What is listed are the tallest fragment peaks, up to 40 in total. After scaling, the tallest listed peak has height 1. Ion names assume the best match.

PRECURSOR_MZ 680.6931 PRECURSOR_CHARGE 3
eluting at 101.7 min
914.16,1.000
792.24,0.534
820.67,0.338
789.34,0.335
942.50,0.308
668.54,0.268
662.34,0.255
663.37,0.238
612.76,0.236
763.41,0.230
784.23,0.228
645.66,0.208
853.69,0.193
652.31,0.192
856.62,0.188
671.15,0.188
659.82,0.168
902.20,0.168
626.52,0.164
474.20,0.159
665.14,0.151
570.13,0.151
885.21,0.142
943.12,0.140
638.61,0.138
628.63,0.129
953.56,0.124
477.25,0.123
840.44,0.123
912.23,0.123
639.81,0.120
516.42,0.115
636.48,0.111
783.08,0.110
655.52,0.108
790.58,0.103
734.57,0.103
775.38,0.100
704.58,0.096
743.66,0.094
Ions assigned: no ion series assigned
Best match: no peptide assigned
Neutral mass: 2039.057 Da

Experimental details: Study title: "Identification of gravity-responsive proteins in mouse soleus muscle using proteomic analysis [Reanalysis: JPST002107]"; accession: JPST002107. Taxonomy: Mus musculus. Digestion: trypsin. Instrument: LTQ Orbitrap Elite, CID. Expect fragment mass errors of up to 0.5 m/z.